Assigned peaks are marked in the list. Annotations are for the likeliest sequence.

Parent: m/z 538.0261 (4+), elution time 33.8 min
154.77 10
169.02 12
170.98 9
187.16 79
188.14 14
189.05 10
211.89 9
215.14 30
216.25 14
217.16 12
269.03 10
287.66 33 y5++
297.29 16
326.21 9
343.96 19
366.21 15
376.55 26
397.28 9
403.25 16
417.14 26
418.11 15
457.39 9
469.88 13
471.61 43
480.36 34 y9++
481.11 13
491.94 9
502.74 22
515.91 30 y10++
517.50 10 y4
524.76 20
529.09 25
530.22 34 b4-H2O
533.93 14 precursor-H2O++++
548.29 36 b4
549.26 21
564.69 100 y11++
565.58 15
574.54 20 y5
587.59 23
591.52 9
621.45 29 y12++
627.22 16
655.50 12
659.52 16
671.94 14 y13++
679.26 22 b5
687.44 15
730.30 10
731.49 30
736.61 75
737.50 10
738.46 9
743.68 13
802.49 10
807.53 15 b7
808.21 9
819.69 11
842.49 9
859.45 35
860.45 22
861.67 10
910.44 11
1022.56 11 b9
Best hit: YREVMGATNPAQAADGTIRK
Probability correct: 0.99
Mods: none
Chemical formula: C90H149N29O30S
Share of listed intensity explained: 31%
Protein: Nucleoside diphosphate kinase (ndk, A9W4A4)
Position in protein: 86-105
Measured neutral mass: 2148.075 Da
Residues whose order the peaks leave open: Y1-V4, G6-A7, Q12-D15, T17-K20

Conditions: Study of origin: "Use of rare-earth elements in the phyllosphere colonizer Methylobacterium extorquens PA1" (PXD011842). Species: Methylorubrum extorquens PA1. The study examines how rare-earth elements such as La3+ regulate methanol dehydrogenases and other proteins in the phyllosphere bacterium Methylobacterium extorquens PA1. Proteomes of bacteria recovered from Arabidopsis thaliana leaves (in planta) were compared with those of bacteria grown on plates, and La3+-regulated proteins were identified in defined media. Sample conditions: strain: PA1; material: bacterial cells. Protease used: trypsin. How were the spectra acquired? On Orbitrap Fusion, using HCD. The fragment scans are low resolution (about ±0.5 m/z).